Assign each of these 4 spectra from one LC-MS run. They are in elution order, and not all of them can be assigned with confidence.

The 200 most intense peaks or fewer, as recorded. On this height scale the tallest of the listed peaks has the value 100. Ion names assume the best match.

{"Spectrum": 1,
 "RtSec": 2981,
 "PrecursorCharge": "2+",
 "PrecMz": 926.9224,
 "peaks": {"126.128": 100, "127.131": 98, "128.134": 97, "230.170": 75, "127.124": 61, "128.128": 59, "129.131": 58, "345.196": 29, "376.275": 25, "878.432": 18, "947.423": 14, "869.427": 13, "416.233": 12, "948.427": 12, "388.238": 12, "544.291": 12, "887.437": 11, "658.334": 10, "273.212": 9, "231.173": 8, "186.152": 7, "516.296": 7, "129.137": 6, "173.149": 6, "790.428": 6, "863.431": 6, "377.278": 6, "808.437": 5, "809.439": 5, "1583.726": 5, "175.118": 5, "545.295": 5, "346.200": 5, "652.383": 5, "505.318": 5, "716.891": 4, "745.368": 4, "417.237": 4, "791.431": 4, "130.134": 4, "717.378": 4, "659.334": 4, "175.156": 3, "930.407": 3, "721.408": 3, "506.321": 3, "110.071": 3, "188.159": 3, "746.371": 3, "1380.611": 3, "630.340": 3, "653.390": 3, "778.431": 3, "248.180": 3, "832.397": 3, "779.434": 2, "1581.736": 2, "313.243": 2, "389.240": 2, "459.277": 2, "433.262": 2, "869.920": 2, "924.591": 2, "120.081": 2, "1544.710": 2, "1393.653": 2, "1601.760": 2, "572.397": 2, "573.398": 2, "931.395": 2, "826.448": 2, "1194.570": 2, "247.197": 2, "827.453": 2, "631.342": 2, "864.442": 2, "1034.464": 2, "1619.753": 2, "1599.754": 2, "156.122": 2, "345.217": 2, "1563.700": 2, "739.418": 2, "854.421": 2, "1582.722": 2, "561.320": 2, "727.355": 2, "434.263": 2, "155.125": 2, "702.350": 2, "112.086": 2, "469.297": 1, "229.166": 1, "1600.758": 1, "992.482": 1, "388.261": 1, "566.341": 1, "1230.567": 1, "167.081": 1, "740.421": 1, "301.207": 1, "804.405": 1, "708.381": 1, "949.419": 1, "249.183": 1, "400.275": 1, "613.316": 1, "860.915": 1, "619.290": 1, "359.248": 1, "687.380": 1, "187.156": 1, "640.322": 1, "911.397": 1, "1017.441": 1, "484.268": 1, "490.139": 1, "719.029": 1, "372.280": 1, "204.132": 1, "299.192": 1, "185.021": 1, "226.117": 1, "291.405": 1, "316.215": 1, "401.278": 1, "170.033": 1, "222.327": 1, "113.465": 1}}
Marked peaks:
126.128 → reporter
127.131 → reporter
128.134 → reporter
230.170 → intact tag
127.124 → reporter
128.128 → reporter
129.131 → reporter
345.196 → b1+
376.275 → y1+
947.423 → b7+
416.233 → b2+
948.427 → b7+ isotope
388.238 → a2+
544.291 → b3+
658.334 → b4+
231.173 → intact tag isotope
516.296 → a3+
129.137 → reporter
377.278 → y1+ isotope
808.437 → y5-H3PO4+
809.439 → y5-H3PO4+ isotope
545.295 → b3+ isotope
346.200 → b1+ isotope
652.383 → y3+
505.318 → y2+
745.368 → b5+
417.237 → b2+ isotope
130.134 → reporter
659.334 → b4+ isotope
721.408 → y4-H3PO4+
506.321 → y2+ isotope
746.371 → b5+ isotope
630.340 → a4+
653.390 → y3+ isotope
832.397 → b6+
389.240 → a2+ isotope
120.081 → Imm-F
631.342 → a4+ isotope
1034.464 → b8+
727.355 → b5-H2O+
804.405 → a6+
359.248 → y1-NH3+
640.322 → b4-H2O+
What it could be:
* [+229.1629]-DAQNSSDSS[+79.9663]FEK[+229.1629] (75%)
* [+229.1629]-DAQNSSDS[+79.9663]SFEK[+229.1629] (25%)
These differ only in where the modification sits.

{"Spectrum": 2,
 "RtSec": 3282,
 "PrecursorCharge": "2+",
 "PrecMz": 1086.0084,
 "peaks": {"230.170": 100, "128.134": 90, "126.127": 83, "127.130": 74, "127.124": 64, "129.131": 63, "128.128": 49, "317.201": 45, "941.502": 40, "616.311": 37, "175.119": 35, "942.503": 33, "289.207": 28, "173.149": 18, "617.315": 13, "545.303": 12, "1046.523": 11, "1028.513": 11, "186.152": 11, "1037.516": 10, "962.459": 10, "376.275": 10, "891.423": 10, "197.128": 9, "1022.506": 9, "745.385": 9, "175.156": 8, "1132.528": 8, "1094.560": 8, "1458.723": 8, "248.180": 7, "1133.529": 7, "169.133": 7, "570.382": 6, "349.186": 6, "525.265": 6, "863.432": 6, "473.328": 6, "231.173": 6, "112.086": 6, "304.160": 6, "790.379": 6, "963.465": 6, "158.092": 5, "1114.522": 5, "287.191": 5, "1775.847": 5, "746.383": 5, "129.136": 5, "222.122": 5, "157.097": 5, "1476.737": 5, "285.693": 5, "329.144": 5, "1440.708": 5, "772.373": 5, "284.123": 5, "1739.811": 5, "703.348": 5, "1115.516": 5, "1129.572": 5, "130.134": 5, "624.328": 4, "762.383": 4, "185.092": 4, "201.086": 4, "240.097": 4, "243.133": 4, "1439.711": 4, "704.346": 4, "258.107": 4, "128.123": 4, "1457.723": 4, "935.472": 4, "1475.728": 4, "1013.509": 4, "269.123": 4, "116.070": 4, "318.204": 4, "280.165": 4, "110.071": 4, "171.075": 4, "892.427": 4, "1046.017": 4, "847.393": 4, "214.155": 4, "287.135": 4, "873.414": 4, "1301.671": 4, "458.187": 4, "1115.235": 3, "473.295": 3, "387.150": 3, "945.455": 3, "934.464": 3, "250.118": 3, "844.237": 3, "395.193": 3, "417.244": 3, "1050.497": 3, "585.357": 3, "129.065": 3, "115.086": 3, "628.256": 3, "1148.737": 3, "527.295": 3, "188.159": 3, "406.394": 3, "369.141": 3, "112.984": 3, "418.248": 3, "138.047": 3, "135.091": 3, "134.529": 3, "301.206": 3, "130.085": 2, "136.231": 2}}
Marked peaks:
230.170 → intact tag
128.134 → reporter
126.127 → reporter
127.130 → reporter
127.124 → reporter
129.131 → reporter
128.128 → reporter
317.201 → b1+
941.502 → y8+
616.311 → b4+
175.119 → y1+
942.503 → y8+ isotope
289.207 → a1+
617.315 → b4+ isotope
545.303 → y4+
962.459 → b8+
891.423 → b7+
745.385 → y6+
1132.528 → b10-H3PO4+
1133.529 → b10-H3PO4+ isotope
525.265 → PVAEQ internal
863.432 → a7+
231.173 → intact tag isotope
112.086 → Imm-R-NH3
304.160 → y2+
790.379 → b6+
963.465 → b8+ isotope
158.092 → y1-NH3+
746.383 → y6+ isotope
129.136 → reporter
329.144 → AEQ internal
772.373 → b6-H2O+
703.348 → b5+
130.134 → reporter
762.383 → a6+
704.346 → b5+ isotope
128.123 → reporter
1457.723 → y14-H3PO4+
935.472 → a8+ isotope
318.204 → b1+ isotope
892.427 → b7+ isotope
287.135 → y2-NH3+
873.414 → b7-H2O+
473.295 → a3+
387.150 → PSDS internal
934.464 → a8+
417.244 → y3+
527.295 → y4-H2O+
What it could be:
* [+229.1629]-SPSDSSTAST[+79.9663]PVAEQIER (70%)
* [+229.1629]-SPSDSSTAS[+79.9663]TPVAEQIER (25%)
These differ only in where the modification sits.

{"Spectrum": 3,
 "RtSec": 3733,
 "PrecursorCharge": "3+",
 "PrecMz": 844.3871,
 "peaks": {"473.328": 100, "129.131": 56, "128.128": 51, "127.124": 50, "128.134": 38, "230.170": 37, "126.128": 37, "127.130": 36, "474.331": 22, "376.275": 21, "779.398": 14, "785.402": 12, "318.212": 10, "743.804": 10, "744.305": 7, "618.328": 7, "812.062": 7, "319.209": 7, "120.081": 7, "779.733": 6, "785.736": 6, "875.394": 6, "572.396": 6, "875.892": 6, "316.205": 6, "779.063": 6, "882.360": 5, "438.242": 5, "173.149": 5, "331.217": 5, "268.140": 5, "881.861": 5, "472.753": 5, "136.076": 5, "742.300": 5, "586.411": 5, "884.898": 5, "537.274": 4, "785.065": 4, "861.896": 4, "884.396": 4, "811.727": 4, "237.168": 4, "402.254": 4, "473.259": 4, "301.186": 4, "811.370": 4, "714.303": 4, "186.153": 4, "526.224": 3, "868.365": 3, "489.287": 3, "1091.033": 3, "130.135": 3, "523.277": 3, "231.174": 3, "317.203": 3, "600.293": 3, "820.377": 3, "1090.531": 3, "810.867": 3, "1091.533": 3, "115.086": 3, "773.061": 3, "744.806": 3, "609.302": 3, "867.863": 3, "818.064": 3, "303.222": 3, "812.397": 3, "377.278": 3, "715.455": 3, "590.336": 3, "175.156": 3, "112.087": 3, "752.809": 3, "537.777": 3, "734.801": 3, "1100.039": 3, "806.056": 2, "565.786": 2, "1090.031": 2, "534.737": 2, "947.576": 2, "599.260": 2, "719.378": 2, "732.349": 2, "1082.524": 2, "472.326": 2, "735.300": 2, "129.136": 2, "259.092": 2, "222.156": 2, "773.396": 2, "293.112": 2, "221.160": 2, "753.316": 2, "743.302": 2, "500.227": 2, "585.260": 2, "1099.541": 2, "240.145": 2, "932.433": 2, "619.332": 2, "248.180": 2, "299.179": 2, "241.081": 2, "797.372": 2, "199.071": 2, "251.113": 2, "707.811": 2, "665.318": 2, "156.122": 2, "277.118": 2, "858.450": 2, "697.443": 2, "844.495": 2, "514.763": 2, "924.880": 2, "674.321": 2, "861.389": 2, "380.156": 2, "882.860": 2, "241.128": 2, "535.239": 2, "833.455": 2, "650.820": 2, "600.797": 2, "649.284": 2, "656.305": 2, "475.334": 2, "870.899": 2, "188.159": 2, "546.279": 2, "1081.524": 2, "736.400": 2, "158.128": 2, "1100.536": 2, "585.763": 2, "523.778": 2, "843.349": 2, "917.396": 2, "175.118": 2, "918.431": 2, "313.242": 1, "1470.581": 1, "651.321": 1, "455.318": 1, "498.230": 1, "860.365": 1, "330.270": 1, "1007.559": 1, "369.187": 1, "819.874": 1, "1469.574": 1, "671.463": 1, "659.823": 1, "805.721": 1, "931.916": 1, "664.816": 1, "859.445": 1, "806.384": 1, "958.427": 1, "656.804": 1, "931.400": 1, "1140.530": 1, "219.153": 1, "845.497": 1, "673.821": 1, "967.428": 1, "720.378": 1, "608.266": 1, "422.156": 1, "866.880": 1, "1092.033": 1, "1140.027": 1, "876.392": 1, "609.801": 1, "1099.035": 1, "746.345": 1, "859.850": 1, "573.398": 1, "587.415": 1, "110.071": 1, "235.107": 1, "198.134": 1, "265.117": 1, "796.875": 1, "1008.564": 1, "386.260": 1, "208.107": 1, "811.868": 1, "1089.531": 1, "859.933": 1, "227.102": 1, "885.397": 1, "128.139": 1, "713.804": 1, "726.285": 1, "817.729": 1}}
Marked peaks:
473.328 → y2+
129.131 → reporter
128.128 → reporter
127.124 → reporter
128.134 → reporter
230.170 → intact tag
126.128 → reporter
127.130 → reporter
474.331 → y2+ isotope
376.275 → y1+
618.328 → b4+
812.062 → precursor-H3PO4+++ isotope
438.242 → b6++
331.217 → b1+
472.753 → b7-H3PO4++
136.076 → Imm-Y
586.411 → y3+
537.274 → b8-H3PO4++
811.727 → precursor-H3PO4+++
237.168 → y2++
402.254 → b2+
473.259 → b7-H3PO4++ isotope
714.303 → b11-NH3++
489.287 → b3+
130.135 → reporter
231.174 → intact tag isotope
609.302 → b10-H3PO4++
303.222 → a1+
812.397 → precursor-H3PO4+++ 2nd isotope
377.278 → y1+ isotope
715.455 → y4+
590.336 → a4+
112.087 → Imm-R-NH3
537.777 → b8-H3PO4++ isotope
565.786 → b9-H3PO4++
719.378 → b5+
129.136 → reporter
619.332 → b4+ isotope
858.450 → b6-NH3+
697.443 → y4-H2O+
674.321 → b11-H3PO4++ isotope
649.284 → b10-H2O++
475.334 → y2+ 2nd isotope
455.318 → y2-H2O+
673.821 → b11-H3PO4++
720.378 → b5+ isotope
609.801 → b10-H3PO4++ isotope
859.850 → b13-H3PO4++
587.415 → y3+ isotope
128.139 → reporter
713.804 → b11-H2O++
What it could be:
* [+229.1629]-TASETRS[+79.9663]EGSEY[+79.9663]EEIPK[+229.1629] (50%)
* [+229.1629]-TASETRS[+79.9663]EGS[+79.9663]EYEEIPK[+229.1629] (45%)
These differ only in where the modification sits.

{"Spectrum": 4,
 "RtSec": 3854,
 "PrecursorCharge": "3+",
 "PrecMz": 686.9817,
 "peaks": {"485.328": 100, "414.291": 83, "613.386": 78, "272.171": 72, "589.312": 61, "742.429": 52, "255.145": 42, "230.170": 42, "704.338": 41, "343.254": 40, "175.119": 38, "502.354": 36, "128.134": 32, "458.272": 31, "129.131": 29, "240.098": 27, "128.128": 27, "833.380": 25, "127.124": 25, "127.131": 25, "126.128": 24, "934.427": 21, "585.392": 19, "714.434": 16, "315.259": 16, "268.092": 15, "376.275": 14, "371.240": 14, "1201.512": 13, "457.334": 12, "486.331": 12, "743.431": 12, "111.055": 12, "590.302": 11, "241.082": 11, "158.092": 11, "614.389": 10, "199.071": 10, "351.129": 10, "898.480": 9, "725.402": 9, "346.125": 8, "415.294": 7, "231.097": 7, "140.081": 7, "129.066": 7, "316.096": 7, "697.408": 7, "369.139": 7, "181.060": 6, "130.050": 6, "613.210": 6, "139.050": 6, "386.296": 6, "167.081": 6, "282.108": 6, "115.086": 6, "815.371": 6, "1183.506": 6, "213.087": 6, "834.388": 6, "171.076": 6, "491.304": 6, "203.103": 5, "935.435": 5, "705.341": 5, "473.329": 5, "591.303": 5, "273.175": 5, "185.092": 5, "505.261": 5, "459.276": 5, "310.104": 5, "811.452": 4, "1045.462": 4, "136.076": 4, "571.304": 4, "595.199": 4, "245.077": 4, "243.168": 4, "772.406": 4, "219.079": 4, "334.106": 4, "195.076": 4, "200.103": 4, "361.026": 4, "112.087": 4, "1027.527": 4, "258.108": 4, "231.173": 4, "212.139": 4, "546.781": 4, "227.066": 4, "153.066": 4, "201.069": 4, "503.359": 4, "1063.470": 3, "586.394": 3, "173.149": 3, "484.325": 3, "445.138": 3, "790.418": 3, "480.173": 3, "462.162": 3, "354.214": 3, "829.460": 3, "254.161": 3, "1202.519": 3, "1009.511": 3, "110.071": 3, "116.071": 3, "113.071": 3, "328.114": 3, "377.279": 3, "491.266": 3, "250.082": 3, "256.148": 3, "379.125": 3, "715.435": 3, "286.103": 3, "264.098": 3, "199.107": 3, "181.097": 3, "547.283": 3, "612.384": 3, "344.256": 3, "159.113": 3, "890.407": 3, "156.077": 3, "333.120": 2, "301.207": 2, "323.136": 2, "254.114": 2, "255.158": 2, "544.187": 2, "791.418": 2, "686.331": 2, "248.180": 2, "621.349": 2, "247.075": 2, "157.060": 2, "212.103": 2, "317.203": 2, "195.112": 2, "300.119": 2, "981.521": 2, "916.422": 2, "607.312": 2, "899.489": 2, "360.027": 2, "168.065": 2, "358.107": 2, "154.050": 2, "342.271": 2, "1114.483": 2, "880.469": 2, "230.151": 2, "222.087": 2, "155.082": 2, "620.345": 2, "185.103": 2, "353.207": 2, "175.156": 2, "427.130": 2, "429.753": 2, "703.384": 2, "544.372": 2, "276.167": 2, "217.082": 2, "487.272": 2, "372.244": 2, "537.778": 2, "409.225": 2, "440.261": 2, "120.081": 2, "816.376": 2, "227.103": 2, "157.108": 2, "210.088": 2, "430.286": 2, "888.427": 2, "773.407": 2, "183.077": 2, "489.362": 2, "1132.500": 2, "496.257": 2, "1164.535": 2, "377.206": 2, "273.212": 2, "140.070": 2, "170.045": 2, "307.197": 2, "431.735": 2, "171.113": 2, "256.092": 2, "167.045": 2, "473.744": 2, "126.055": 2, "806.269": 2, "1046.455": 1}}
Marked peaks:
485.328 → b3+
414.291 → b2+
613.386 → b4+
272.171 → y2+
589.312 → y5+
742.429 → b5+
255.145 → y2-NH3+
230.170 → intact tag
704.338 → y6+
343.254 → b1+
175.119 → y1+
128.134 → reporter
458.272 → y4+
129.131 → reporter
240.098 → QE-H2O internal
128.128 → reporter
833.380 → y7+
127.124 → reporter
127.131 → reporter
126.128 → reporter
934.427 → y8+
585.392 → a4+
714.434 → a5+
315.259 → a1+
371.240 → y3+
457.334 → a3+
486.331 → b3+ isotope
743.431 → b5+ isotope
158.092 → y1-NH3+
614.389 → b4+ isotope
199.071 → ES-H2O internal
898.480 → b7-H3PO4+
725.402 → b5-NH3+
346.125 → TED internal
415.294 → b2+ isotope
231.097 → ET internal
316.096 → DMS-H2O internal
386.296 → a2+
815.371 → y7-H2O+
213.087 → ET-H2O internal
834.388 → y7+ isotope
203.103 → ET-CO internal
935.435 → y8+ isotope
705.341 → y6+ isotope
273.175 → y2+ isotope
459.276 → y4+ isotope
811.452 → b6-H2O+
1045.462 → y9-H2O+
571.304 → y5-H2O+
245.077 → ED internal
219.079 → MS internal
334.106 → DMS internal
200.103 → AQ internal
112.087 → Imm-R-NH3
1027.527 → b8-H3PO4+
258.108 → QE internal
231.173 → intact tag isotope
227.066 → ED-H2O internal
201.069 → MS-H2O internal
1063.470 → y9+
586.394 → a4+ isotope
354.214 → y3-NH3+
829.460 → b6+
254.161 → y2-H2O+
328.114 → TED-H2O internal
256.148 → y2-NH3+ isotope
715.435 → a5+ isotope
344.256 → b1+ isotope
247.075 → DM internal
916.422 → y8-H2O+
899.489 → b7-H3PO4+ isotope
217.082 → ES internal
372.244 → y3+ isotope
440.261 → y4-H2O+
816.376 → y7-H2O+ isotope
157.108 → y1-H2O+
1132.500 → y10-H3PO4+
What it could be:
* [+229.1629]-LAAQESS[+79.9663]ETEDMSVPR (95%)
Backbone bonds with an ion: 15 of 15

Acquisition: This sample is of Homo sapiens origin. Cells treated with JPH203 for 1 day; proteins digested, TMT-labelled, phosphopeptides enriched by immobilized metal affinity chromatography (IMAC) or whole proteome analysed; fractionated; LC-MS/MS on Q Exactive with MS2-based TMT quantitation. The sample: strain: KKU-055; material: biliary tract cancer cells; extract: IMAC phosphopeptide enrichment. Protease: trypsin. The mass spectrometer was Q Exactive.